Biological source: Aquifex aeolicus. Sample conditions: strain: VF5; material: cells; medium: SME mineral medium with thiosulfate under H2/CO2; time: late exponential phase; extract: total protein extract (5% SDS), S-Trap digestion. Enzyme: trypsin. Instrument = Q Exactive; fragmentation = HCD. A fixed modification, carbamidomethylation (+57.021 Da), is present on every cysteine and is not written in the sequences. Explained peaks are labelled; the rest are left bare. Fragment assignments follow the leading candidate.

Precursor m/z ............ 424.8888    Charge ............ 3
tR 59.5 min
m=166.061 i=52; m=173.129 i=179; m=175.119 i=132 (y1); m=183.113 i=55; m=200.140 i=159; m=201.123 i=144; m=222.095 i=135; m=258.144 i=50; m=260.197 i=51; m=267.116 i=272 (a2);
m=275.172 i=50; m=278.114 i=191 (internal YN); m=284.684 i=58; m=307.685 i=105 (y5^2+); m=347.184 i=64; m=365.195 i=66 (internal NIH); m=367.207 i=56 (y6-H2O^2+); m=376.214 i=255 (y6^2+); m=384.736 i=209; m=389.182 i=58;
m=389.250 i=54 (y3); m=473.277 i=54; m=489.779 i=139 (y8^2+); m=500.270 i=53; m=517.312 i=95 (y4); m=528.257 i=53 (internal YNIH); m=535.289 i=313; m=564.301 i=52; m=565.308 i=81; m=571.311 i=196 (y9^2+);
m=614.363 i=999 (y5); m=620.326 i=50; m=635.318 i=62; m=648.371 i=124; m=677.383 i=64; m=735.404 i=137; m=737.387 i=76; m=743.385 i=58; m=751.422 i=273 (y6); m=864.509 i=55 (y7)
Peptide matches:
1. MYNIHPQTLR - 99%
Modified residues: none; Molecular formula: C56H89N17O15S; Monoisotopic mass: 1271.6445 Da; Mass error: +0.1 ppm; Protein match: Transcriptional regulator (MerR family) (merR, O66920); Position in protein: 16-25; Observed mass: 1271.645 Da; Order not fixed by the main ion series: T8-L9